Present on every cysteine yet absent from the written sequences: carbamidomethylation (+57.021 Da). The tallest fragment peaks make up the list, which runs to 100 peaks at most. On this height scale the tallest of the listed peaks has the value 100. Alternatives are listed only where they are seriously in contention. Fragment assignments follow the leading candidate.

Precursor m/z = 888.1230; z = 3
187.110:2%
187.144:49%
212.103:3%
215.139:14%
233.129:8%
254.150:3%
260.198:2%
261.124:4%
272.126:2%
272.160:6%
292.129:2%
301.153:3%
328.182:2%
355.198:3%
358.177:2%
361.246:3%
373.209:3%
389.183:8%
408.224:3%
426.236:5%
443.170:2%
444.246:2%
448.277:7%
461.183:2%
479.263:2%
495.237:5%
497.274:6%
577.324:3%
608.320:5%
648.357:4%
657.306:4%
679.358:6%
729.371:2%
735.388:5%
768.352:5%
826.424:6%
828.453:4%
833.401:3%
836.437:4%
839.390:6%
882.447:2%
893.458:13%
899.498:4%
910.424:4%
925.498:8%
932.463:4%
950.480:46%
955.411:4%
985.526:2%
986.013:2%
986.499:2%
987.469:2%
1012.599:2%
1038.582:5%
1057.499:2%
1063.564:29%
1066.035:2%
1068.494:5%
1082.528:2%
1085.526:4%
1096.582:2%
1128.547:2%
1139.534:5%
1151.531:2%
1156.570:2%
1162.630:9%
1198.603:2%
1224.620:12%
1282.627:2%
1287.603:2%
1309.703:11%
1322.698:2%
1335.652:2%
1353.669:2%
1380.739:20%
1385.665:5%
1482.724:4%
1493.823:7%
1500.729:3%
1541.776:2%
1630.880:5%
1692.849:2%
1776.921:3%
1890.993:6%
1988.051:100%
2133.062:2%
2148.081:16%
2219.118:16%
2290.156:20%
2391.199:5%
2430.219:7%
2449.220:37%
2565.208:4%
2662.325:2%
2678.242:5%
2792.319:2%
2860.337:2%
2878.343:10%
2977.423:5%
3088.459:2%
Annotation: 1988.05 is y19+; 187.14 is a2+; 950.48 is y10+; 1063.56 is y11+; 2290.16 is y22+; 1380.74 is y14+; 2148.08 is y20+; 2219.12 is y21+; 215.14 is b2+; 893.46 is y9+; 1224.62 is y24++; 1309.70 is y13+; 1162.63 is y12+; 233.13 is internal PY-CO; 1493.82 is y15+; 448.28 is y4+; 2430.22 is y24-H2O+; 497.27 is b6-H2O+; 1890.99 is y18+; 272.16 is b3+; 679.36 is internal PPYHIA; 2391.20 is y23+; 735.39 is y7+; 426.24 is b5-H2O+; 1630.88 is y16+; 495.24 is internal PPYH; 608.32 is internal PPYHI; 261.12 is internal PY; 657.31 is b7-H2O+; 836.44 is y8+; 932.46 is y10-H2O+; 648.36 is y6+; 1482.72 is b14-H2O+; 577.32 is y5+; 355.20 is b4-H2O+; 1500.73 is b14+; 373.21 is b4+; 1776.92 is y17-NH3+; 301.15 is internal GTAA; 361.25 is y3+; 254.15 is b3-H2O+; 985.53 is y19-H2O++; 1066.04 is y20-NH3++; 1335.65 is b13-H2O+; 1151.53 is b11-H2O+; 358.18 is internal PPY; 729.37 is internal PYHIAF; 260.20 is y2+; 1282.63 is b12+; 1353.67 is b13+; 986.01 is y19-NH3++; 882.45 is prec-NH3+++; 444.25 is b5+
Interpretation: TLGTAACPPYHIAFVIGGTSAESTLK (99%)
Modifications: only the fixed ones; Chemical formula: C119H188N30O37S; Monoisotopic mass: 2661.3472 Da; Error: -0.0 ppm; Explained intensity: 73%; Neutral mass: 2661.347 Da; Order not fixed by the main ion series: T1-L2, P9-Y10, L25-K26

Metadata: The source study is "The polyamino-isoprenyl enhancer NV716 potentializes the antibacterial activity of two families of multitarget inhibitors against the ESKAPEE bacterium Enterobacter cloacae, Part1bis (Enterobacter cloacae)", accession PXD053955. Biological source: Enterobacter cloacae. Digestion was done with trypsin. The experiment used Q Exactive Plus as its mass spectrometer. Note that fragments of known charge are reported as if singly charged.